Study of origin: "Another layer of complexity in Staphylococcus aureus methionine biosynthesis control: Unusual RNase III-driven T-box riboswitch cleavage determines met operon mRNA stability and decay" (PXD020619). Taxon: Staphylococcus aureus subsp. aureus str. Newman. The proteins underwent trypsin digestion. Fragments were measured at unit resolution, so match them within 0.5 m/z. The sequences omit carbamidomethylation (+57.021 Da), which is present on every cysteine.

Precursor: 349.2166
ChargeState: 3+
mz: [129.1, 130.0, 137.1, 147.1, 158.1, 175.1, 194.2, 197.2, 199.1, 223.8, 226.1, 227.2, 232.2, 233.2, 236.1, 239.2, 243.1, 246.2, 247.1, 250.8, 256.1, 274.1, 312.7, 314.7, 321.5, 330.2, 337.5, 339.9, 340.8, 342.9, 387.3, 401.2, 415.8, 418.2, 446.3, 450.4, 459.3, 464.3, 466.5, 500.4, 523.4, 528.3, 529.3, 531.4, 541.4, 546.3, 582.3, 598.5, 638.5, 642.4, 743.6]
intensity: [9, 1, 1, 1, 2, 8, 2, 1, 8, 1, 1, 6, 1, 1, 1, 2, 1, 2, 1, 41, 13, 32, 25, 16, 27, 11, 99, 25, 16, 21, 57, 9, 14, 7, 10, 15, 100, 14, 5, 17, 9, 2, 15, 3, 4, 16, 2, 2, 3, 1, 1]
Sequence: KSSDKLIVR (99%)
Chemical formula: C45H84N14O14; Theoretical neutral mass: 1044.6291 Da; Error: -1.1 ppm; Bond coverage: 7 of 8; Protein's organism: Staphylococcus aureus; Observed mass: 1044.628 Da; Residues the ladder does not order: S3-D4
Annotated peaks: 175.1 y1+; 199.1 b2-NH3+; 250.8 y4++; 256.1 y2-H2O+; 274.1 y2+; 314.7 y5++; 330.2 b6++; 387.3 y3+; 401.2 b4-NH3+; 415.8 y7++; 418.2 b4+; 450.4 y8-H2O++; 459.3 y8++; 500.4 y4+; 528.3 b5-H2O+; 546.3 b5+